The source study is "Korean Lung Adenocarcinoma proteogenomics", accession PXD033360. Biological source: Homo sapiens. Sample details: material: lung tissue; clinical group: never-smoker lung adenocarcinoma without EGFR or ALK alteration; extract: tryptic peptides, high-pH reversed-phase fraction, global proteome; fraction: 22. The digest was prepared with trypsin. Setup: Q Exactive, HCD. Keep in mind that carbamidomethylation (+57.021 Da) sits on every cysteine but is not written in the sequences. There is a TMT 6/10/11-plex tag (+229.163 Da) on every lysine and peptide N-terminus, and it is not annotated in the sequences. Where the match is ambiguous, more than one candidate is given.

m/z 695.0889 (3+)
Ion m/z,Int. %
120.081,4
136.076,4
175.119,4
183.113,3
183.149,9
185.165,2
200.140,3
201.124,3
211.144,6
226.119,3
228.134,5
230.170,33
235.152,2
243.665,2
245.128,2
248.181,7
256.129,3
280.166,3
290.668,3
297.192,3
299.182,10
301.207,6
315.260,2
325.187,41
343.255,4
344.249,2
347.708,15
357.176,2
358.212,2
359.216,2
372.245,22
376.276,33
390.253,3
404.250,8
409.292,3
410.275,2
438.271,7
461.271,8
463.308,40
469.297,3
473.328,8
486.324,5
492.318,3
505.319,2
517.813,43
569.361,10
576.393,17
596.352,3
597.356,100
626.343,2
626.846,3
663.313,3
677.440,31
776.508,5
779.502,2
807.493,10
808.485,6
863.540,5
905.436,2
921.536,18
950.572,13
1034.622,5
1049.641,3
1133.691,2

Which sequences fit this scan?
AAPQPLNLVSSVTLSK [secure]

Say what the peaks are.
- internal VT-18, 183.11
- internal PL-28, 183.15
- internal LN-28, 200.14
- internal VT, 201.12
- internal PL, 211.14
- internal PQ, 226.12
- internal LN, 228.13
- cleaved tag, 230.17
- b1, 301.21
- internal PLN, 325.19
- a2, 344.25
- b2, 372.25
- y1, 376.28
- internal PLNL, 438.27
- y2, 463.31
- b3, 469.30
- a4, 569.36
- y3, 576.39
- b4, 597.36
- y4, 677.44
- y5, 776.51
- a6, 779.50
- b6, 807.49
- y6, 863.54
- b7, 921.54
- y7, 950.57
- b8, 1034.62
- y8, 1049.64
- b9, 1133.69

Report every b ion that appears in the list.
b1, b2, b3, b4, b6, b7, b8 and b9.